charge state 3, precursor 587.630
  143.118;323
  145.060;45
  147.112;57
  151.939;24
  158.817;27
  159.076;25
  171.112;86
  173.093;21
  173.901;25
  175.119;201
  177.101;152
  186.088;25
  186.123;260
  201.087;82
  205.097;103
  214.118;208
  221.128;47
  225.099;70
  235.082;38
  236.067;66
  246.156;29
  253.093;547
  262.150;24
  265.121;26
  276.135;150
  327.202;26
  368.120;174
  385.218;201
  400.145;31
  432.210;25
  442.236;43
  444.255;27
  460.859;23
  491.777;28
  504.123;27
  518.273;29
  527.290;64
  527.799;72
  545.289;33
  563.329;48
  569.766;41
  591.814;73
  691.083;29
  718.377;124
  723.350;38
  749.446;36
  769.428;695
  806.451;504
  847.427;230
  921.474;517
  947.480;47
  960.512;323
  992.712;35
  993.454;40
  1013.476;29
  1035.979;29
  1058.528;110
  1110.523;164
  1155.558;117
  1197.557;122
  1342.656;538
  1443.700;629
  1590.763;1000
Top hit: AVFTC[Carbamidomethyl]EAVGRPEPTAR 99%
Calculated monoisotopic mass: 1759.8676 Da
Intensity explained: 36%
Backbone bonds with an ion: 10 of 15
Protein match: Twitchin (unc-22, Q23551)
Taxon: Caenorhabditis elegans
Precursor neutral mass: 1759.868 Da
Fragment ions: a2 = 143.118, b2 = 171.112, y1 = 175.119, y4-NH3++ = 214.118, y2 = 246.156, y8++ = 442.236, y4 = 444.255, y9++ = 491.777, y10++ = 527.290, y11++ = 591.814, y12 = 1342.656, y13 = 1443.700, y14 = 1590.763

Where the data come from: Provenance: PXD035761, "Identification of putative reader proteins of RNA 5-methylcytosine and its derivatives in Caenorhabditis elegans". Sample organism: Caenorhabditis elegans. Sample details: material: whole worm lysate, RNA bait pulldown; time: gravid adult; medium: NGM plates with E. coli HB101. Proteolysis: trypsin. Tandem mass spectra were obtained on Q Exactive. The software merged each recognised isotope cluster into one peak at charge 1.